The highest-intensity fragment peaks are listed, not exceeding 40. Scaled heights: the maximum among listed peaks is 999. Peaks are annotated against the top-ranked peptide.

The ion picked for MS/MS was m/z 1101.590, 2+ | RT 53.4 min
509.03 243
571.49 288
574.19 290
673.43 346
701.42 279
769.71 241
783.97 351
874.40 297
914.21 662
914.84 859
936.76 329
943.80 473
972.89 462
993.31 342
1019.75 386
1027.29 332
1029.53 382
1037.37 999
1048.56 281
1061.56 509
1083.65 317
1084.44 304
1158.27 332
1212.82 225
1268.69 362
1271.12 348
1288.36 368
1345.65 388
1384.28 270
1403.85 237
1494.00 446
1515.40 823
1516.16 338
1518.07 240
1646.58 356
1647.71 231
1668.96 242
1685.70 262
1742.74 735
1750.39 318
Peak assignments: y7 (673.43) | y9 (914.21) | y10 (1027.29) | y13(2+) (701.42) | y14 (1515.40) | y16 (1742.74) | b6 (574.19) | b12 (1288.36) | b16 (1685.70)
Best hit: AIGAFNINNMEIIQGVVEAAK
How sure: 75%
Precursor neutral mass: 2201.165 Da

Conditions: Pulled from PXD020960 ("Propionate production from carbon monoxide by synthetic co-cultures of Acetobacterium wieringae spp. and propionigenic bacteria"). Species in the dataset: Acetobacterium wieringae and Anaerotignum neopropionicum DSM 3847. Sample conditions: strain: Acetobacterium wieringae strain JM + Anaerotignum neopropionicum DSM 3847; material: cell pellet; treatment: carbon monoxide with 20 mM acetate; medium: basal medium with 1 mM formate, 0.1 g/L yeast extract, 20 mM acetate, CO/N2/CO2 (50:30:20) headspace; time: day 15; extract: SDS lysate, in-gel trypsin digest; fraction: gel slice 3. Proteolytic enzyme: trypsin. Fragmentation was carried out by CID, with LTQ Orbitrap as the instrument. Fragments were measured at unit resolution, so match them within 0.5 m/z.